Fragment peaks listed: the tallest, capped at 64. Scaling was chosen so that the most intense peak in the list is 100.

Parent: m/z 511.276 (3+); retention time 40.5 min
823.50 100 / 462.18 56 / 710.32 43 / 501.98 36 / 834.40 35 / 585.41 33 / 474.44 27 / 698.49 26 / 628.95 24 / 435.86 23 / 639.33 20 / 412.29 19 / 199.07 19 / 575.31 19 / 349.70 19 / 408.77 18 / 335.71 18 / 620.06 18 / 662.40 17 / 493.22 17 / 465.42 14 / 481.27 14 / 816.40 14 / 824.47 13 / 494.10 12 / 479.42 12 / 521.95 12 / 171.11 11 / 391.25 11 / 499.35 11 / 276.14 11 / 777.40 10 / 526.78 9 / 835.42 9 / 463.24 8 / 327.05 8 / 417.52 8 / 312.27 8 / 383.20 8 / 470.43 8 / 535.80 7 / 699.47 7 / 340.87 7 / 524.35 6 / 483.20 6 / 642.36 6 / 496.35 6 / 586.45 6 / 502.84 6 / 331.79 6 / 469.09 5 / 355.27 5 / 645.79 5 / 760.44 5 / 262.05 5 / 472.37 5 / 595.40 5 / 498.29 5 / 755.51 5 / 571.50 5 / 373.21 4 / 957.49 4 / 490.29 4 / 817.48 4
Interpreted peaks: 276.14 is y2+, 391.25 is y3+, 462.18 is y4+, 575.31 is y5+, 662.40 is y6+, 331.79 is y6++, 777.40 is y7+, 834.40 is y8+, 474.44 is y9++, 645.79 is y12++, 710.32 is y13++, 472.37 is b4+, 585.41 is b5+, 698.49 is b6+, 349.70 is b6++, 755.51 is b7+, 435.86 is b8++, 957.49 is b9+, 479.42 is b9++, 535.80 is b10++, 571.50 is b11++, 628.95 is b12++, 373.21 is y3-H2O+, 816.40 is y8-H2O+, 408.77 is y8-H2O++, 465.42 is y9-H2O++, 521.95 is y10-H2O++, 526.78 is b10-H2O++, 620.06 is b12-H2O++, 463.24 is y4+ 13C, 586.45 is b5+ 13C, 699.47 is b6+ 13C, 817.48 is y8-H2O+ 13C, 835.42 is y8+ 13C
Best candidate: LKETLLGDSLADEK
Reliability: 90%
Elemental formula: C66H114N16O25 | Explained intensity: 57% | Backbone bonds with an ion: 11 of 13 | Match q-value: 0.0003

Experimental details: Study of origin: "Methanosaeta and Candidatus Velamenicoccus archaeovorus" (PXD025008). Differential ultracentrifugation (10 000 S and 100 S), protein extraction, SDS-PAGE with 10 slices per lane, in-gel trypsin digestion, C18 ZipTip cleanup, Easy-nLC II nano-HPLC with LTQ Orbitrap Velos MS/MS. The proteins had been digested by trypsin. Which instrument and fragmentation? LTQ Orbitrap Velos and CID. MS2 resolution: low (0.5 m/z tolerance).